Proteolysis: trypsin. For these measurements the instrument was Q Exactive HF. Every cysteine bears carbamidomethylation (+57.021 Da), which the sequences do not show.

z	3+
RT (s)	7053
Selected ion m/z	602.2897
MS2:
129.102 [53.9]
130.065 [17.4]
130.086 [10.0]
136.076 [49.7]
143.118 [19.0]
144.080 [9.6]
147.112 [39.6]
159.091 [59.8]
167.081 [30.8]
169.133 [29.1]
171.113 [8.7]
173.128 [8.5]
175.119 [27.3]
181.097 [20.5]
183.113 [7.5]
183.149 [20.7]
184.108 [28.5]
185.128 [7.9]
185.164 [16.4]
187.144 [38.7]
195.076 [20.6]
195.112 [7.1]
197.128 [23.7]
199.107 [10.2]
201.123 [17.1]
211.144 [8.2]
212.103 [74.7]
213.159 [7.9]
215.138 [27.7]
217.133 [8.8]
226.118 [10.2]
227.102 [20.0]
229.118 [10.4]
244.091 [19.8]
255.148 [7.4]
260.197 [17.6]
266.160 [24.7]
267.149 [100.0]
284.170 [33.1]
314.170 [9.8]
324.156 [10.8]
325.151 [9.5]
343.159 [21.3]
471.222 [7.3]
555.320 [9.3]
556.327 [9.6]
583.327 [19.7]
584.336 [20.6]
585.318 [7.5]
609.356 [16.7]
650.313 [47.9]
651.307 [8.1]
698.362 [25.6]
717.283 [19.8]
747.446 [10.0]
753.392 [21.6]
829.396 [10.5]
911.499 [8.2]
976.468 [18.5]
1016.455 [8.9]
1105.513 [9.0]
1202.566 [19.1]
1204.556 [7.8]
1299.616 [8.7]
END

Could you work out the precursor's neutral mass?
1803.847 Da, which is the difference m/z − 1.00728 multiplied by 3.

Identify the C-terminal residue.
K, lysine.

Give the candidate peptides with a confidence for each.
FFPNPPEFMDWLHK (high)

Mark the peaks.
129.102 → y1-H2O
130.086 → y1-NH3
147.112 → y1
159.091 → immonium W
266.160 → y2-H2O
267.149 → a2
284.170 → y2
324.156 → internal PPE
471.222 → internal PPEF
583.327 → y4
650.313 → y10 2+
698.362 → y5
829.396 → b7
976.468 → b8
1105.513 → y8
1202.566 → y9
1299.616 → y10

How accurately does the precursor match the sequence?
Calculated m/z: 602.2887; error: +1.6 ppm.

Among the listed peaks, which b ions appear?
b7 and b8.

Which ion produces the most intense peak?
It is a2 at m/z 267.149: the first 2 residues (FF), charge 1+, minus CO.

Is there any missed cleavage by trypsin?
The peptide contains none.